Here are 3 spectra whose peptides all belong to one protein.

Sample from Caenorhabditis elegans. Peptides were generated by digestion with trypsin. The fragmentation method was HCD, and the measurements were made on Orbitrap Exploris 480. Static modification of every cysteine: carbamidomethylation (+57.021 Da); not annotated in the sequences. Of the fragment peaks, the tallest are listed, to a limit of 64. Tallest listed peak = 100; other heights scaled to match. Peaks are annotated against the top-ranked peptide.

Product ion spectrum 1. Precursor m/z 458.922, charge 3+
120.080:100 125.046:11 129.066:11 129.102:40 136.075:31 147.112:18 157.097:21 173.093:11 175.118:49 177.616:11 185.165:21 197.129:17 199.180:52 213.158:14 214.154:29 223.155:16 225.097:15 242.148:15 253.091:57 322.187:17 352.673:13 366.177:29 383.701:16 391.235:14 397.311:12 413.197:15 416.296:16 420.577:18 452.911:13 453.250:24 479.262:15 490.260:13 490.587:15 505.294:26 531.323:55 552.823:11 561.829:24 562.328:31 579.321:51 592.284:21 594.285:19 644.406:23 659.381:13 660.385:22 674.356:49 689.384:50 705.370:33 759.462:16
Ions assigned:
y1+	175.118
a2+	225.097
b2+	253.091
b3+	366.177
y6++	391.235
y3+	416.296
y10+++	420.577
precursor-H2O+++	452.911
precursor-NH3+++	453.250
b4+	479.262
y8++	505.294
y4+	531.323
y9-H2O++	552.823
y9++	561.829
y9++ iso1	562.328
b5+	594.285
y5+	644.406
Peptide candidates: {"DHILDHLDIKR": "firm"}

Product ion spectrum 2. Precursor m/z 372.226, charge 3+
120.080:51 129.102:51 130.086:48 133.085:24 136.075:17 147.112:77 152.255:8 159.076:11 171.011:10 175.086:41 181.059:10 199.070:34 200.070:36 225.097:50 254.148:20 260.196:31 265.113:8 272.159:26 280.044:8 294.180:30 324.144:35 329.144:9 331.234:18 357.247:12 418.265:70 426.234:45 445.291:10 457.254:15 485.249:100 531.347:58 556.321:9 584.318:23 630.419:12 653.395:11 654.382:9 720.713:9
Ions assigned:
immonium F	120.080
y1-H2O+	129.102
y1-NH3+	130.086
y1+	147.112
internal-SA	159.076
b2+	225.097
internal-LSA-H2O	254.148
y2+	260.196
internal-LSA	272.159
y3+	331.234
y4+	418.265
a4+	457.254
b4+	485.249
y5+	531.347
a5+	556.321
b5+	584.318
y6+	630.419
Peptide candidates: {"HSFLVLSALK": "firm"}

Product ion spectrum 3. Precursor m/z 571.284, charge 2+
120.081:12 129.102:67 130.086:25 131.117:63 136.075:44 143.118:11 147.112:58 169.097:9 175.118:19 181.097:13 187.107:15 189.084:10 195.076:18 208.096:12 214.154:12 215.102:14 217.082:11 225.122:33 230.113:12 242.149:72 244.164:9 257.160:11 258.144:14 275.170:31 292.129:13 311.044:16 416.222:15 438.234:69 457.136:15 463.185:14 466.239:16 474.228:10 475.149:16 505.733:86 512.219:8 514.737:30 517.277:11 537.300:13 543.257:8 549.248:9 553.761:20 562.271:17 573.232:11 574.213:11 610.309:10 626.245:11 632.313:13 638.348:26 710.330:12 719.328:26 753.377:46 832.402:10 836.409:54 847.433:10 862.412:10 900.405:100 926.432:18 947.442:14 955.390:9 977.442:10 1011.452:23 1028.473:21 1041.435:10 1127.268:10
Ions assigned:
y1-H2O+	129.102
y1-NH3+	130.086
immonium Y	136.075
y1+	147.112
internal-DT-CO	189.084
a2+	214.154
internal-DT	217.082
b2-NH3+	225.122
b2+	242.149
y2-H2O+	257.160
y2-NH3+	258.144
y2+	275.170
internal-YQ	292.129
y3+	438.234
internal-M(ox)DTV	463.185
y8-H2O++	505.733
y8++	514.737
y4+	537.300
precursor-H2O++	562.271
y5+	638.348
y6+	753.377
y7-CH4SO+	836.409
y7+	900.405
b8-H2O+	977.442
y8+	1028.473
Peptide candidates: {"IQM(ox)DTVYQK": "firm"}

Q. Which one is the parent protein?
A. Serine/threonine-protein phosphatase 4 regulatory subunit 3-like central domain-containing protein (smk-1, H2KYN6).

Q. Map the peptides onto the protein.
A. DHILDHLDIKR (160-170), IQMDTVYQK (231-239), HSFLVLSALK (717-726).

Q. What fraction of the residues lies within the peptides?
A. They cover 30 of 1085 residues (3%).